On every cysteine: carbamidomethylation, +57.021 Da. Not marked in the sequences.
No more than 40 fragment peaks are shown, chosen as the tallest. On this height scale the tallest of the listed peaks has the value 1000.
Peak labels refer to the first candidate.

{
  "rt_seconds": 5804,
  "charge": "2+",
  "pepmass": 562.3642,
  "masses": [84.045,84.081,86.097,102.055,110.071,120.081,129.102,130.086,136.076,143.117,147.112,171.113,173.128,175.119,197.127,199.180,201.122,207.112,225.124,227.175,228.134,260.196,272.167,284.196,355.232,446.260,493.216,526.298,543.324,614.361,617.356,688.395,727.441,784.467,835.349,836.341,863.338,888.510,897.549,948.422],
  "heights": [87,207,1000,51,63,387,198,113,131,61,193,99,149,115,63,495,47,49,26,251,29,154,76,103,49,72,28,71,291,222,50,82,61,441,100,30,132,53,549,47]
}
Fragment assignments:
86.097,L/I immonium
897.549,y9+
199.180,a2+
784.467,y8+
543.324,y5+
227.175,b2+
614.361,y6+
175.119,y1+
284.196,internal-ILG
171.113,internal-LG
272.167,y5++
526.298,y5-NH3+
727.441,y7+
143.117,internal-LG-CO
355.232,internal-LGLA
Best match: LILGLAPTGLR
Estimated probability: 99%
Mods: none; Molecular formula: C52H94N14O13; Calculated monoisotopic mass: 1122.7125 Da; Mass error: +1.2 ppm; Bond coverage: 6 of 10; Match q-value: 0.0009

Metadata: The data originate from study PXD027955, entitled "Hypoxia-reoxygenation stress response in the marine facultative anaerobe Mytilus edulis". Sample from Mytilus edulis. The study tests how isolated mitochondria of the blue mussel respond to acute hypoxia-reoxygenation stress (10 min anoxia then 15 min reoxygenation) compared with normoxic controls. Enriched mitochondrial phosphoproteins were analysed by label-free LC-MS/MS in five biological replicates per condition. The sample: material: digestive gland mitochondria; extract: phosphoprotein enrichment; treatment: normoxic control. For digestion, trypsin was used. Acquisition instrument: Q Exactive.